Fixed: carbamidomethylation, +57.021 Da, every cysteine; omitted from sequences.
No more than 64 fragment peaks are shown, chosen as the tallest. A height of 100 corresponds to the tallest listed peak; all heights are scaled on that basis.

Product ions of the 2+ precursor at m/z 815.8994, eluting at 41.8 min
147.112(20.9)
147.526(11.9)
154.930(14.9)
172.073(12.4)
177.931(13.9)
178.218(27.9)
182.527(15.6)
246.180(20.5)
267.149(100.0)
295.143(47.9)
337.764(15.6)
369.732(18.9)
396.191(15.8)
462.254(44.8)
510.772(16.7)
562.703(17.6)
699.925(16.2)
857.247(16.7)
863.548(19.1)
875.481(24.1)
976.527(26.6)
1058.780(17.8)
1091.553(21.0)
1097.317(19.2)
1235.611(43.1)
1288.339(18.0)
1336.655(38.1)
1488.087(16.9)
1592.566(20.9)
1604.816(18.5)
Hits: {"FFTGSN[Deamidated]TNSVISEVK": 0.99}
Mods: deamidation on N6
Molecular formula: C72H111N17O26
Theoretical neutral mass: 1629.7886 Da
Bonds covered: 8 of 14
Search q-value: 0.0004
Protein match: UspA domain protein (Fjoh_2708, A5FGE1)
Protein positions: 126-140
Species: Flavobacterium johnsoniae
Precursor neutral mass: 1629.784 Da
Annotation:
y1	147.11
y2	246.18
y4	462.25
y8	875.48
y9	976.53
y10	1091.55
y12	1235.61
y13	1336.66
b2	295.14
b3	396.19
a2	267.15

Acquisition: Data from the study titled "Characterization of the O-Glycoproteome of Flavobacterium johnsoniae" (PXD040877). The sample was taken from Flavobacterium johnsoniae UW101. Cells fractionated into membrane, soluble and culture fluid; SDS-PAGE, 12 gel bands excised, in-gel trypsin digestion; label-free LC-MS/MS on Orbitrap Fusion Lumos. Experimental condition: strain: UW101; extract: SDS-PAGE gel bands, trypsin digest. Proteins were digested with trypsin. MS used: Orbitrap Fusion Lumos.